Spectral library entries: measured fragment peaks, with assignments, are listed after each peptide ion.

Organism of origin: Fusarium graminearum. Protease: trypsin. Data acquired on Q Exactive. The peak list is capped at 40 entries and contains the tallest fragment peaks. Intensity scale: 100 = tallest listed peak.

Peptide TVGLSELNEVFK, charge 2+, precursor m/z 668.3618
101.071 7
120.081 4 immonium F
128.108 4
129.103 5 y1-H2O
131.541 1
139.828 1
143.118 8 GL-CO internal
147.113 4 y1
171.113 3 GL internal
173.129 100 a2
201.124 27 b2
217.082 3 SE internal
228.135 2 LN internal
229.119 2 EV internal
244.095 2 NE internal
245.105 2
258.145 24 b3
294.182 10 y2
325.153 1 NEV-H2O internal
330.164 2 LSE internal
343.162 3 NEV internal
343.236 3
357.177 2 ELN internal
359.031 3
369.181 1
387.191 2 GLSE internal
393.251 3 y3
475.452 2
522.297 3 y4
573.252 5
636.340 6 y5
672.320 2
743.364 2
749.419 6 y6
878.463 6 y7
965.497 22 y8
1048.643 2
1078.578 4 y9
1118.575 2 y10-NH3
1135.601 32 y10
P(correct): 99%

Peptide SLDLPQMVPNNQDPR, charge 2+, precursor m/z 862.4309
120.081 3
129.103 3
136.076 3
173.129 14 a2
175.119 8 y1
198.123 2 PQ-CO internal
201.124 20 b2
210.027 4
226.119 26 PQ internal
229.119 3 LD internal
244.166 3
255.145 3 y2-NH3
272.172 100 y2
316.151 51 b3
357.160 20 PQM internal
401.241 3
428.233 7
456.230 12 PQMV internal
525.246 2
569.233 11 PNNQD internal
629.312 2
648.311 10 y11^2
705.368 3
759.223 6
771.377 5
784.000 5
823.377 4 y7-NH3
840.398 96 y7
856.457 2 a8
884.459 3 b8
939.467 16 y8
960.479 3
1007.425 3
1024.463 11
1070.508 16 y9
1181.535 5 y10-NH3
1198.565 7 y10
1278.569 3
1295.622 49 y11
1484.078 2
P(correct): 90%

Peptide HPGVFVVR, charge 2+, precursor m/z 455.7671
70.066 25 immonium P
72.082 20 immonium V
83.061 2
84.081 5
86.097 6
110.072 100 immonium H
112.088 2 immonium R-NH3
120.081 17 immonium F
127.087 1 PG-CO internal
129.103 1
136.076 1
138.066 3
155.082 11 PG internal
158.092 2 y1-NH3
175.120 17 y1
219.150 11 VF-CO internal
226.157 1
235.120 32 b2
247.145 5 VF internal
254.151 5 PGV internal
257.161 4 y2-NH3
274.131 12 b3-H2O
304.166 4 GVF internal
373.258 3 y3
387.238 12 y7^2
401.220 3 PGVF internal
403.236 2 GVFV internal
446.762 58 parent-H2O^2
500.289 2 PGVFV internal
520.328 11 y4
591.338 1
595.234 4
619.410 8
666.272 16
676.415 29 y6
690.410 1
718.405 2 b7-H2O
773.470 33 y7
813.336 3
857.232 1
P(correct): 99%

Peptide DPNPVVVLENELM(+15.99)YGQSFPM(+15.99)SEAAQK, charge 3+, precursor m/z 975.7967
212.104 12 PN internal
244.094 8 EN internal
327.131 13 b3
346.208 11 y3
395.265 9 PVVV internal
407.158 10 b4-NH3
408.226 9 PNPV internal
417.246 17 y4
424.185 9 b4
439.209 23 y8^2
495.256 9 a5
523.251 26 b5
603.808 12
622.320 45 b6
633.321 14 y6
721.393 43 b7
724.397 8
731.303 8
813.412 44 y8-CH4SO
834.474 23 b8
852.499 43
877.411 100 y8
879.402 8
880.481 8
960.472 13
963.516 14 b9
1024.471 29 y9
1047.509 19 y10-CH4SO
1111.505 26 y10
1206.594 34 b11
1232.604 13
1282.750 14
1296.597 18 y12
1297.578 10
1298.579 11
1396.670 8 y25-H2O^2
1459.661 13 y13
1466.693 9
1542.712 9
1543.661 9
P(correct): 99%

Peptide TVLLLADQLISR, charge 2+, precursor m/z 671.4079
101.072 6 immonium Q
120.081 5
129.103 4
157.134 3 LA-CO internal
173.129 89 a2
175.119 12 y1
185.129 2 LA internal
199.181 28 LL-CO internal
201.124 100 b2
213.160 4 VL internal
227.176 24 LL internal
244.094 3 DQ internal
245.126 3 y2-NH3
262.151 18 y2
269.187 7
296.197 11 b3-H2O
310.213 4
314.208 67 b3
315.131 3 ADQ internal
326.246 3 VLL internal
340.259 4 LLL internal
357.177 3 DQL internal
375.235 8 y3
382.273 2
399.299 5 a4
409.282 8 b4-H2O
423.298 3
427.293 14 b4
428.216 7 LADQ internal
480.319 2
488.321 8 y4
522.367 4 b5-H2O
541.295 4
599.352 3 y5-NH3
616.380 41 y5
731.406 34 y6
802.444 93 y7
915.528 92 y8
1028.612 47 y9
1141.698 38 y10
P(correct): 99%

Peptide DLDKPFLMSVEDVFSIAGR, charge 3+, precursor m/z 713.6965
159.113 14 SV-CO internal
187.108 12 SV internal
201.124 28 a2
229.119 18 b2
232.140 10 y2
234.144 11
244.130 11 DK internal
245.130 13 PF internal
303.178 17 y3
344.143 11 b3
358.212 10 PFL internal
381.214 8
405.211 16
416.263 14 y4
489.255 10 PFLM internal
503.295 58 y5
518.296 14
528.283 15
629.331 23
650.364 100 y6
716.365 13 b6
731.407 14
742.413 14
749.434 24 y7
829.444 29 b7
844.495 23
864.459 45 y8
928.492 10
943.563 26
960.486 13 b8
993.502 61 y9
1029.518 28 b9-H2O
1030.508 15
1043.524 9
1044.520 10
1047.525 21 b9
1056.651 9
1157.559 13
1179.616 10 y11
1390.644 14 b12
P(correct): 99%